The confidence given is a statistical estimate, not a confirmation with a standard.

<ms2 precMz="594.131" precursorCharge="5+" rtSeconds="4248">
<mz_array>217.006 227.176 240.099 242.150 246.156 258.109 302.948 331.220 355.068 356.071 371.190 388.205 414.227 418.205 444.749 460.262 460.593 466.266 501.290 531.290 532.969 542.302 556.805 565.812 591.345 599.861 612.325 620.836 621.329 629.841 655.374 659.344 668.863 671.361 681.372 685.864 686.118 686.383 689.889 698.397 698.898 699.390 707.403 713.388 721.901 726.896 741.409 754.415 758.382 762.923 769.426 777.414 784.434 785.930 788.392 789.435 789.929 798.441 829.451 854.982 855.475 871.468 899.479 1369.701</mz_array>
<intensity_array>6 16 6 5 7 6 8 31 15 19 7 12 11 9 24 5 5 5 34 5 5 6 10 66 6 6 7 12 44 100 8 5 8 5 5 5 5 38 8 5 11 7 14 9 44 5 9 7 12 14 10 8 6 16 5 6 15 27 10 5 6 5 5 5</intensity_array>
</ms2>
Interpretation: ILGEKEAKLAQQSQALQELISELDRR [very high]
Modifications: none | Molecular formula: C127H220N38O43 | Calculated mass: 2965.6196 Da | Share of listed intensity explained: 76% | Protein match: E3 ubiquitin-protein ligase TRIM21 (TRIM21, P19474) | Protein's organism: Homo sapiens | Precursor neutral mass: 2965.619 Da | Stretches of unproven order: G3-A7, K8-Q11, S21-D24
Peak labels: 331.220 -> y2, 388.205 -> y6++, 444.749 -> y7++, 501.290 -> y8++, 565.812 -> y9++, 629.841 -> y10++, 686.383 -> y11++, 721.901 -> y12++, 785.930 -> y13++, 829.451 -> y14++, 227.176 -> b2, 741.409 -> b7, 591.345 -> b11++, 655.374 -> b12++, 698.898 -> b13++, 466.266 -> b13+++, 762.923 -> b14++, 798.441 -> b15++, 854.982 -> b16++, 542.302 -> y4-NH3, 758.382 -> y6-NH3, 871.468 -> y7-NH3, 556.805 -> y9-H2O++, 620.836 -> y10-H2O++, 621.329 -> y10-NH3++, 713.388 -> y12-NH3++, 777.414 -> y13-NH3++, 689.889 -> b13-H2O++, 754.415 -> b14-NH3++, 789.435 -> b15-H2O++, 789.929 -> b15-NH3++, 240.099 -> internal QE-H2O, 242.150 -> internal LQ, 258.109 -> internal QE, 371.190 -> internal LQE

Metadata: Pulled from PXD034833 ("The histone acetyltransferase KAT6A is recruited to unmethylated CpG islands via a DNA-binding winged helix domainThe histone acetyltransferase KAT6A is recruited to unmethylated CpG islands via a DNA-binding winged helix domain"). The biological material was derived from Homo sapiens. enzyme=trypsin. These are HCD spectra acquired on Q Exactive HF.